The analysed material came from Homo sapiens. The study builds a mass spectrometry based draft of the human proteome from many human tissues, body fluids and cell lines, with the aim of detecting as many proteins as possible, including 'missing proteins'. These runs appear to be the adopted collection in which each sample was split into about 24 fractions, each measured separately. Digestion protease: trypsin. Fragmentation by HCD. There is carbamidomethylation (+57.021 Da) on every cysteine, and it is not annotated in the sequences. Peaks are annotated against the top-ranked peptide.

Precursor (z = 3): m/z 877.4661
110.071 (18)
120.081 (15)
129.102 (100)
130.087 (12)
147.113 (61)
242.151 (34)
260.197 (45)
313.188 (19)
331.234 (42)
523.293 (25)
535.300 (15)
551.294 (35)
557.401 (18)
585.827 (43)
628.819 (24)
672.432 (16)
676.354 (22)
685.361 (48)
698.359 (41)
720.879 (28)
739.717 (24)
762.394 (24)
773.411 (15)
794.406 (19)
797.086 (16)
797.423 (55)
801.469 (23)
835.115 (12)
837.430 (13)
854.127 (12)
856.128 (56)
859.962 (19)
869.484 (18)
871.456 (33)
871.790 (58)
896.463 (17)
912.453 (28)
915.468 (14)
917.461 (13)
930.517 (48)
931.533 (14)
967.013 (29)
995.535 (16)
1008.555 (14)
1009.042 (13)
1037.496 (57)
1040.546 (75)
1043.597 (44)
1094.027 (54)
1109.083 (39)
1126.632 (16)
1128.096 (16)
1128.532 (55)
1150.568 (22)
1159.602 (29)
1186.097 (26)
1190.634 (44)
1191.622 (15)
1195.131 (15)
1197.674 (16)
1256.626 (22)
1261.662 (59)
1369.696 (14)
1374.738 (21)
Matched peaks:
147.113  y1 +K
260.197  y2 +L
331.234  y3 +A
557.401  y5 +LL
672.432  y6 +D
801.469  y7 +E
930.517  y8 +E
1043.597  y9 +L
1190.634  y10 +M(ox)
1261.662  y11 +A
1374.738  y12 +L
859.962  y15++ +SEK
967.013  y17++ +VD
1040.546  y18++ +F
1109.083  y19++ +H
1159.602  y20++ +T
1195.131  y21++ +A
797.086  y21+++
242.151  b3 +AGI
313.188  b4 +A
551.294  b6 +TH
698.359  b7 +F
797.423  b8 +V
912.453  b9 +D
1128.532  b11 +SE
1256.626  b12 +K
628.819  b12++
1369.696  b13 +L
685.361  b13++
720.879  b14++ +A
794.406  b15++ +M(ox)
915.468  b17++ +LE
1037.496  b19++ +ED
1094.027  b20++ +L
1150.568  b21++ +L
1186.097  b22++ +A
129.102  y1-H2O
130.087  y1-NH3
1126.632  y10-CH4SO
1197.674  y11-CH4SO
1008.555  y18-CH4SO++
676.354  b13-H2O++
856.128  precursor-CH4SO+++
871.456  precursor-H2O+++
871.790  precursor-NH3+++
110.071  Imm-H
120.081  Imm-F
Peptide: AGIATHFVDSEKLAM(ox)LEEDLLALK, probability 0.99
Mass error: +3.5 ppm | Explained intensity: 84% | Protein match: 3-hydroxyisobutyryl-CoA hydrolase, mitochondrial (HIBCH, Q6NVY1) | Order taken from the database: A1-I3, S10-E11